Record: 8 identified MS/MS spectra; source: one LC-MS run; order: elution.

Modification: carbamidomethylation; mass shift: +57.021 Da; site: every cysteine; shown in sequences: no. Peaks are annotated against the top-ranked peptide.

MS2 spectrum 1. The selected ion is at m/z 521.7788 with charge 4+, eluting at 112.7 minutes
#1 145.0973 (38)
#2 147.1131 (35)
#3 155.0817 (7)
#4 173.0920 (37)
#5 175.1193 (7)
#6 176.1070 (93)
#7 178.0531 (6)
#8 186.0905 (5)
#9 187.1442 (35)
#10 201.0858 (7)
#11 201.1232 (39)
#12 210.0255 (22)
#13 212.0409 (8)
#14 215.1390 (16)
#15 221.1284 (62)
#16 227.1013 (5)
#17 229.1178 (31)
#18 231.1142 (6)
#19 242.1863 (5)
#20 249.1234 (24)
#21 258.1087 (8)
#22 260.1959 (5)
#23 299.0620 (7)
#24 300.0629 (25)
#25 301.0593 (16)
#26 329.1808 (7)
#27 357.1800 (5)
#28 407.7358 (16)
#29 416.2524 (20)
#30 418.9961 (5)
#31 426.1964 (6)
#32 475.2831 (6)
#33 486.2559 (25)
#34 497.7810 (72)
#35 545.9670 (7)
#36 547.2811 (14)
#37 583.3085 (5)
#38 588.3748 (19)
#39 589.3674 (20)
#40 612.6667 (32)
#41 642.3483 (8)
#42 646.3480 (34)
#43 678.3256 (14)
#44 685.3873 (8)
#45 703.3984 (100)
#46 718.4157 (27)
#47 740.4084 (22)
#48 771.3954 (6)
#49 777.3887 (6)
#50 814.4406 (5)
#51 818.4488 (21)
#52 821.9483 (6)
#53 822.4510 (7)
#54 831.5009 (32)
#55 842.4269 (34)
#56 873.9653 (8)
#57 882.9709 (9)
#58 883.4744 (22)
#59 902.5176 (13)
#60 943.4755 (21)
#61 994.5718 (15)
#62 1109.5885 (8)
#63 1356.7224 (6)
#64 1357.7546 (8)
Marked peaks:
  147.11 y1 +K
  260.20 y2 +L
  475.28 y4 +NT
  588.37 y5 +L
  703.40 y6 +D
  831.50 y7 +K
  416.25 y7²⁺
  994.57 y8 +Y
  497.78 y8²⁺
  1109.59 y9 +D
  740.41 y12²⁺ +KEI
  818.45 y14²⁺ +GV
  545.97 y14³⁺
  882.97 y15²⁺ +E
  612.67 y16³⁺ +A
  646.35 y17³⁺ +T
  249.12 b2 +FT
  242.19 y2-H2O
  685.39 y6-H2O
  407.74 y7-NH3²⁺
  873.97 y15-H2O²⁺
  231.11 b2-H2O
  221.13 a2
  145.10 int. TA-CO
  155.08 int. TA-H2O
  173.09 int. TA
  187.14 int. TL-CO
  201.09 int. AE
  201.12 int. ID-CO
  215.14 int. TL
  229.12 int. ID
  258.11 int. AEG
  329.18 int. LNT
  357.18 int. AEGV
  486.26 int. KEID
Interpretation: FTAEGVKEIDYKDLNTLK
Probability correct: 99%
Matched intensity: 66%
Residues the ladder does not order: G5-V6, K7-I9, N15-T16

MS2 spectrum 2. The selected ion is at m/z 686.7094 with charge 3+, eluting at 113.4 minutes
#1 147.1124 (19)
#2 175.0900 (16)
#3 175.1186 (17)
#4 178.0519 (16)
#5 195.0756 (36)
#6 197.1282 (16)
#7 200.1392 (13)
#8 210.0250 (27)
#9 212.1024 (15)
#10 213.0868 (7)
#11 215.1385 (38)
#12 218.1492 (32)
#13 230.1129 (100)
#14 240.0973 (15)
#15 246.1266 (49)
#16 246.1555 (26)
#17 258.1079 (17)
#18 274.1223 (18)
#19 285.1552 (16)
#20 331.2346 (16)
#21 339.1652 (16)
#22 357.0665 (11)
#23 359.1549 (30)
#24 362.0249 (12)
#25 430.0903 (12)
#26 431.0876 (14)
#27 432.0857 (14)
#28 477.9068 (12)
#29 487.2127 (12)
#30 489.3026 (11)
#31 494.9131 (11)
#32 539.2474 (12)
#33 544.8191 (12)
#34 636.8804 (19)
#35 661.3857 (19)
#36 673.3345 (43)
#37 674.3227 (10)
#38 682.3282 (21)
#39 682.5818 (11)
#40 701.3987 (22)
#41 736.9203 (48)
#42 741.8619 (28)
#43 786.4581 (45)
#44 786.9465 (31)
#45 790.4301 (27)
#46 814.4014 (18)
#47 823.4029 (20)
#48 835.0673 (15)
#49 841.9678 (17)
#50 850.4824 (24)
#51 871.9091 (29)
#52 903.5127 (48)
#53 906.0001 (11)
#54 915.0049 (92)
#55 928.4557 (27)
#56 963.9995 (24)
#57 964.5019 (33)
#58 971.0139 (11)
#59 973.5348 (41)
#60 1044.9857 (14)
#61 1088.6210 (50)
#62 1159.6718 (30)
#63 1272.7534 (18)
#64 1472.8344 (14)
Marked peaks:
  147.11 y1 +K
  218.15 y2 +A
  331.23 y3 +L
  489.30 y5 +SA
  661.39 y7 +TA
  790.43 y8 +E
  903.51 y9 +L
  1088.62 y11 +GK
  544.82 y11²⁺
  1159.67 y12 +A
  1272.75 y13 +L
  636.88 y13²⁺
  701.40 y14²⁺ +E
  1472.83 y15 +A
  736.92 y15²⁺
  786.46 y16²⁺ +V
  850.48 y17²⁺ +Q
  915.00 y18²⁺ +E
  230.11 b2 +TQ
  359.15 b3 +E
  487.21 b4 +Q
  200.14 y2-H2O
  841.97 y17-NH3²⁺
  906.00 y18-H2O²⁺
  212.10 b2-H2O
  213.09 b2-NH3
  240.10 int. QE-H2O
  258.11 int. QE
Interpretation: TQEQVAELAGKLETASALAK
Probability correct: 99%
Matched intensity: 50%
Residues the ladder does not order: T1-Q2, G10-K11, T14-A15, S16-A17

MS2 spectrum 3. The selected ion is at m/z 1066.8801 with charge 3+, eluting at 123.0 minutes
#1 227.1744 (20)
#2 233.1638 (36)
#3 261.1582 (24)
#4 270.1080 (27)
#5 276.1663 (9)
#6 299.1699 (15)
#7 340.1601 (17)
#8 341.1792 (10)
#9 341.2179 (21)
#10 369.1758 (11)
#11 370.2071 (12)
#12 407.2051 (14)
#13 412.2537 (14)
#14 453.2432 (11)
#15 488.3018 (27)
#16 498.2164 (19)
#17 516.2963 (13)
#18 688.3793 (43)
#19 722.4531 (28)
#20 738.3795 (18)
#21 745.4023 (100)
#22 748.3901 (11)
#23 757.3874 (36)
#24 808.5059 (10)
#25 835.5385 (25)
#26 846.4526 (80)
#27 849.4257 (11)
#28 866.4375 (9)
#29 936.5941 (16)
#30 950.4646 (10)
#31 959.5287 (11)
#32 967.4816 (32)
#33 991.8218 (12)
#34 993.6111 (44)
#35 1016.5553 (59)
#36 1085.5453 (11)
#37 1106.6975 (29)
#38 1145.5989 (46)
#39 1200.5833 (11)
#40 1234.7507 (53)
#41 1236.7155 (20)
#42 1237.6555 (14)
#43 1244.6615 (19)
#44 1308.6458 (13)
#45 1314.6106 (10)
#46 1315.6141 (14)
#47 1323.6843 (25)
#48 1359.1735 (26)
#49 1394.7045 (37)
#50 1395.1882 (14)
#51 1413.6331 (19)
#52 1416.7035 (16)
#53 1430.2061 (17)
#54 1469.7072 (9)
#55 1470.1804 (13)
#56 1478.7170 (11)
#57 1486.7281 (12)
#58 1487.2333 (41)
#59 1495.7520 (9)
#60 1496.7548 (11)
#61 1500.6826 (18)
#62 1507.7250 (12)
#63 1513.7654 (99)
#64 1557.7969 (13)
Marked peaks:
  261.16 y2 +NK
  341.18 y5²⁺ +EKY
  738.38 y6 +G
  866.44 y7 +Q
  967.48 y8 +T
  1323.68 y12
  1394.70 y13 +A
  1557.80 y14 +Y
  1486.73 y27²⁺
  227.17 b2 +II
  341.22 b3 +N
  412.25 b4 +A
  1513.77 b14
  757.39 b14²⁺
  950.46 y8-NH3
  1495.75 b14-H2O
  1496.75 b14-NH3
  748.39 b14-H2O²⁺
  299.17 int. INA
  370.21 int. INAA
Interpretation: IINAATDEVKEIESQYASGLVTQGEKYNK
Probability correct: 90%
Matched intensity: 29%
Residues the ladder does not order: A5-S14, S18-V21, E25-Y27, N28-K29

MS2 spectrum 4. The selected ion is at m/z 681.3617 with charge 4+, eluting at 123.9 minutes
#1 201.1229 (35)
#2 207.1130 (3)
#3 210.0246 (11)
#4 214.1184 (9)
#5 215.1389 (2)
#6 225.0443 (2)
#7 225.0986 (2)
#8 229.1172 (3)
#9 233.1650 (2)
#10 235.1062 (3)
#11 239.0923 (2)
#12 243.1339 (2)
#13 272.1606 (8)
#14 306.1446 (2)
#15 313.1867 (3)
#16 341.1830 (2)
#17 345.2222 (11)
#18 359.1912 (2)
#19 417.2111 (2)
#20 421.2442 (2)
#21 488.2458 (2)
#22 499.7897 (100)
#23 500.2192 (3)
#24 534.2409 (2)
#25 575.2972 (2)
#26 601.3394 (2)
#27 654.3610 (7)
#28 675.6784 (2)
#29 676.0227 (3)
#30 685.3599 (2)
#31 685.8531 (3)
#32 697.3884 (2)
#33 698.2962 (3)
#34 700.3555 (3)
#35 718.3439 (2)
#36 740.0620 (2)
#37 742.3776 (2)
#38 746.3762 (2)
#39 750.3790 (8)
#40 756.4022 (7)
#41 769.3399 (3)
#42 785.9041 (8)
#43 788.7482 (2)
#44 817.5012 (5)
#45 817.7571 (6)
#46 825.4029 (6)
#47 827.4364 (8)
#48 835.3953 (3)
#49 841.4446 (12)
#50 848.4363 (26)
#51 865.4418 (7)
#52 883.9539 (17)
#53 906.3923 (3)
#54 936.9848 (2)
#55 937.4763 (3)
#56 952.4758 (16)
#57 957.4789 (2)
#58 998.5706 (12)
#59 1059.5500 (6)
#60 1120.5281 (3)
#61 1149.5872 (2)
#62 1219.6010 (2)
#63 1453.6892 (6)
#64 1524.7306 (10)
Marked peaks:
  345.22 y3 +AVR
  998.57 y9
  499.79 y9²⁺
  685.85 y13²⁺
  750.38 y14²⁺ +E
  848.44 y16²⁺ +PV
  883.95 y17²⁺ +A
  952.48 y18²⁺ +H
  1059.55 y20²⁺ +TL
  788.75 y22³⁺ +FV
  817.76 y23³⁺ +S
  841.44 y24³⁺ +A
  201.12 b2 +SL
  272.16 b3 +A
  359.19 b4 +S
  341.18 b4-H2O
  488.25 b5-H2O
  207.11 int. SF-CO
  215.14 int. TL
  229.12 int. VE
  235.11 int. SF
  306.14 int. ASF
Interpretation: SLASFVTLHAPVEAGEDPRTALDAVR
Probability correct: 90%
Matched intensity: 64%
Residues the ladder does not order: S1-L2, F5-V6, T7-L8, P11-V12, A14-D17, P18-D23, A24-R26

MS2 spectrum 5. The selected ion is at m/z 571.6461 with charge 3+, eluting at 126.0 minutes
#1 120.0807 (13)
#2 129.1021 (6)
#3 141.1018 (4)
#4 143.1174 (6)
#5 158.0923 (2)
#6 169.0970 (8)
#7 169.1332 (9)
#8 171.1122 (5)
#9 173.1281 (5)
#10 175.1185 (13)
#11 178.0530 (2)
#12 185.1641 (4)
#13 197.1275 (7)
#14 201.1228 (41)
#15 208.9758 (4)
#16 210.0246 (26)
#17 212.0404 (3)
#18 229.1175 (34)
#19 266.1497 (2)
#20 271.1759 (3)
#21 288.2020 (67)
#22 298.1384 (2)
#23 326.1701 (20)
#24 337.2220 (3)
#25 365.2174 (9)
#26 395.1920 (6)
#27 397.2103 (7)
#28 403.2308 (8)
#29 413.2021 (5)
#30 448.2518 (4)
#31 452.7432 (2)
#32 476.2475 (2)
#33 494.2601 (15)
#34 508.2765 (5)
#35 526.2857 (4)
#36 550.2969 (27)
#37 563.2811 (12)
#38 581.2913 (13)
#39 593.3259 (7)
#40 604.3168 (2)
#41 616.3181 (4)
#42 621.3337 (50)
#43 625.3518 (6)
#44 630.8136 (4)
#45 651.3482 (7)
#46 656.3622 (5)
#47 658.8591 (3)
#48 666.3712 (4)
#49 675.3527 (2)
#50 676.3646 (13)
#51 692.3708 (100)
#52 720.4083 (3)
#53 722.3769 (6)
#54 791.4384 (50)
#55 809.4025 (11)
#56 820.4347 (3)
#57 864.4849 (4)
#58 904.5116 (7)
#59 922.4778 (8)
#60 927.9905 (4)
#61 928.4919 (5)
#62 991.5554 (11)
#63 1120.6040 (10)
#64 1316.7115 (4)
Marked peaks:
  175.12 y1 +R
  288.20 y2 +L
  403.23 y3 +D
  550.30 y4 +F
  621.33 y5 +A
  692.37 y6 +A
  791.44 y7 +V
  991.56 y9 +SL
  1120.60 y10 +E
  1316.71 y12 +PV
  658.86 y12²⁺
  229.12 b2 +VE
  326.17 b3 +P
  397.21 b4 +A
  494.26 b5 +P
  593.33 b6 +V
  722.38 b7 +E
  809.40 b8 +S
  922.48 b9 +L
  158.09 y1-NH3
  271.18 y2-NH3
  476.25 b5-H2O
  201.12 a2
  141.10 int. PA-CO
  143.12 int. VA-CO
  169.10 int. PA
  169.13 int. PV-CO
  171.11 int. VA
  197.13 int. PV
  266.15 int. PAP
  298.14 int. EPA
  365.22 int. PAPV
  395.19 int. EPAP
  413.20 int. PVES
  526.29 int. PVESL
  581.29 int. PAPVES
  625.35 int. PVESLV
  120.08 immonium F
Interpretation: VEPAPVESLVAAFDLR
Probability correct: 99%
Matched intensity: 81%
Residues the ladder does not order: V1-E2

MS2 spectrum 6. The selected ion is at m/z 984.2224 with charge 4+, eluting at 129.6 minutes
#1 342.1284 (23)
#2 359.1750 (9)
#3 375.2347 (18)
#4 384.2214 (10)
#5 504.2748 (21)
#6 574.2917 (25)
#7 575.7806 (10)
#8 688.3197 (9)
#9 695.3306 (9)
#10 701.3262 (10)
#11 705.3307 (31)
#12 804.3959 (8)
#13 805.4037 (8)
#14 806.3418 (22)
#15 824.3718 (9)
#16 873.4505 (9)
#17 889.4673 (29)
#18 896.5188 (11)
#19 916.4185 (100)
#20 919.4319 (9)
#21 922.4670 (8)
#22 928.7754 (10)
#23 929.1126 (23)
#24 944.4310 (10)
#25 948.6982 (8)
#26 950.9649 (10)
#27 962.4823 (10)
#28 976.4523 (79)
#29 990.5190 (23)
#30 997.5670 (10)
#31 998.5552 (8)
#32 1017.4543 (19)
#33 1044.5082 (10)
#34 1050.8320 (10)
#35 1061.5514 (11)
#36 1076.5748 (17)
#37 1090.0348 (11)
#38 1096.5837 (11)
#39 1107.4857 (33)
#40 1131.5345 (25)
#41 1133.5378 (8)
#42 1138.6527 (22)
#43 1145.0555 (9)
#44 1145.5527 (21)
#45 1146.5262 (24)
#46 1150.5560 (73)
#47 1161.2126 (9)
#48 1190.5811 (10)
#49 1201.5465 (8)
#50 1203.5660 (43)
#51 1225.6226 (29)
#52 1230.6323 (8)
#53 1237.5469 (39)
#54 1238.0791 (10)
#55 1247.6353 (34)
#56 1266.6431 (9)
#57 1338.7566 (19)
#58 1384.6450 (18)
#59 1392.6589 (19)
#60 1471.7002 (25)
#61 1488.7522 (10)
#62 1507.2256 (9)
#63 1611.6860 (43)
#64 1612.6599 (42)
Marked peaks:
  688.32 y6
  916.42 y8 +PM
  1044.51 y9 +K
  1131.53 y10 +S
  950.96 y18²⁺
  1145.06 y21²⁺ +DCL
  1392.66 y26²⁺
  928.78 y26³⁺
  948.70 y36⁴⁺
  384.22 b5
  922.47 b10
  1150.56 b12 +EV
  575.78 b12²⁺
  1247.64 b13 +P
  1017.45 b20²⁺
  1238.08 b25²⁺
  929.11 y26³⁺ iso1
  1145.55 y21²⁺ iso1
Interpretation: AAALGACGIHEVPGGHFDCLGEALAQSLSKPMPEEASR
Probability correct: 90%
Matched intensity: 32%
Residues the ladder does not order: A3-G5, A6-H10, E11-V12, G14-F17, D18-L20, G21-A25, Q26-L28, P31-M32, P33-R38

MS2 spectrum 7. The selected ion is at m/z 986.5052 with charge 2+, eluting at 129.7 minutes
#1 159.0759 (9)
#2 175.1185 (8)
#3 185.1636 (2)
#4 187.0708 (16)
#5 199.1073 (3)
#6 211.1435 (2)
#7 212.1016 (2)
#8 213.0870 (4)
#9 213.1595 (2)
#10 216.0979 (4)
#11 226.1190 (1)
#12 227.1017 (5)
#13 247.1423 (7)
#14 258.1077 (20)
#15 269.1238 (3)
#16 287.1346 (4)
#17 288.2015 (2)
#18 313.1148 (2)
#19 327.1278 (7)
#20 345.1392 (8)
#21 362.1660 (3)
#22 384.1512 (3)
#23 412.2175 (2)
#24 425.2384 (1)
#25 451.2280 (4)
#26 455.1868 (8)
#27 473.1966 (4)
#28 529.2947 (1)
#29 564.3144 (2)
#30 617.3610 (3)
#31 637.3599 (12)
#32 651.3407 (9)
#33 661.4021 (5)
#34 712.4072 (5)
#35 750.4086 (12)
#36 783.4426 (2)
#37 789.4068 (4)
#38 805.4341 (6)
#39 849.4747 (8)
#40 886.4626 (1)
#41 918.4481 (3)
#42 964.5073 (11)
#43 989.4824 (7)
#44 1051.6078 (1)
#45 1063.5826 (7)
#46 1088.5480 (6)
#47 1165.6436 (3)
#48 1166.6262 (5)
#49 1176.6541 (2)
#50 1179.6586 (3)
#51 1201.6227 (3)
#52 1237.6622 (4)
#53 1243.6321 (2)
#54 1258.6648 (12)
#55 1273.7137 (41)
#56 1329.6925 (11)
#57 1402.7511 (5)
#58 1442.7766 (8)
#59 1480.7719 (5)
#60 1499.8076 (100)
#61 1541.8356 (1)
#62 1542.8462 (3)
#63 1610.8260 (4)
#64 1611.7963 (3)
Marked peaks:
  175.12 y1 +R
  451.23 y3 +FE
  564.31 y4 +L
  651.34 y5 +S
  750.41 y6 +V
  849.47 y7 +V
  964.51 y8 +D
  1063.58 y9 +V
  1176.65 y10 +L
  1273.71 y11 +P
  637.36 y11²⁺
  1402.75 y12 +E
  1499.81 y13 +P
  187.07 b2 +DA
  258.11 b3 +A
  345.14 b4 +S
  473.20 b5 +Q
  287.13 y2-NH3
  1610.83 y14-NH3
  805.43 y14-H2O²⁺
  327.13 b4-H2O
  455.19 b5-H2O
  159.08 a2
  185.16 int. LV-CO
  199.11 int. PE-CO
  211.14 int. PL
  213.16 int. LV
  216.10 int. SQ
  226.12 int. QP
  227.10 int. PE
  425.24 int. PLVD
Interpretation: DAASQPEPLVDVVSLFER
Probability correct: 99%
Matched intensity: 71%
Residues the ladder does not order: D1-A2, F16-E17

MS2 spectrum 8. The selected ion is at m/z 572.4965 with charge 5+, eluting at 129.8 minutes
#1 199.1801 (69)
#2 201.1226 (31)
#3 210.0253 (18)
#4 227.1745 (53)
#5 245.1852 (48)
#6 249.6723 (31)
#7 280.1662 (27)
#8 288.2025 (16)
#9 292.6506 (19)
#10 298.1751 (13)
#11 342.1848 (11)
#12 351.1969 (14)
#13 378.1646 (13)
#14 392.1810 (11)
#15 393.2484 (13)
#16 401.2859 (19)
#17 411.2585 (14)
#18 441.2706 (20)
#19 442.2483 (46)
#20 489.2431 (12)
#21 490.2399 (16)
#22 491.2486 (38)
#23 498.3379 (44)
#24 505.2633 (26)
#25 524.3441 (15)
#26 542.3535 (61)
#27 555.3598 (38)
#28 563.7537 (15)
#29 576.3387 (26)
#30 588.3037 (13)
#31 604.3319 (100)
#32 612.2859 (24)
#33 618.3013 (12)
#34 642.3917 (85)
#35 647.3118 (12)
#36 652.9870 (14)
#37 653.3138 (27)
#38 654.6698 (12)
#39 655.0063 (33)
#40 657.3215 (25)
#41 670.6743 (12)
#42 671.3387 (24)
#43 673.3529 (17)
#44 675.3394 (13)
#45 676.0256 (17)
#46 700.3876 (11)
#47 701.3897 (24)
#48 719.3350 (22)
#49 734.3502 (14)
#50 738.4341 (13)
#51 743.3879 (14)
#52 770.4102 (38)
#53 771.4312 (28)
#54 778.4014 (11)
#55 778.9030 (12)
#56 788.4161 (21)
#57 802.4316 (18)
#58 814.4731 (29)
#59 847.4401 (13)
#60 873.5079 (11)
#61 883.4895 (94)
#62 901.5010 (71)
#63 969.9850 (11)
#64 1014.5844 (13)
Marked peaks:
  288.20 y2 +LR
  401.29 y3 +L
  498.34 y4 +P
  249.67 y4²⁺
  555.36 y5 +G
  642.39 y6 +S
  771.43 y7 +E
  700.39 y12²⁺
  969.99 y17²⁺
  670.67 y18³⁺ +A
  490.24 b4-NH3
  618.30 b5-NH3
Interpretation: QQHLQTLADSEAHRPFDLESGPLLR
Probability correct: 90%
Matched intensity: 19%
Residues the ladder does not order: Q1-L7, D9-H13, R14-L18, L24-R25
Likely also present: LIVDYPLSIL, 2+, precursor 573.35. Ions: b2 227.17, y2 245.19, b4 441.27, y5 542.35, b5 604.33, b6 701.39, b7 814.47, b8 901.50, b9 1014.58

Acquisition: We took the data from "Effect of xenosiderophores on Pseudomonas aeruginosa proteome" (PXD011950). The specimen is from Pseudomonas aeruginosa PAO1. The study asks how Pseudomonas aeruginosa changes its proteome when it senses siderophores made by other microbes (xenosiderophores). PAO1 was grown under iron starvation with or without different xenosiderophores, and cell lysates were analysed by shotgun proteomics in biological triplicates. Cells lysed by sonication; protein precipitated with ammonium acetate in methanol, reduced, alkylated and digested with trypsin; nanoLC-MS/MS on an EASY-nLC 1000 with a Q Exactive Plus, label-free shotgun proteomics. Conditions of this sample: strain: PAO1; material: cell lysate; medium: iron-starvation medium. Digestion of the proteins employed trypsin.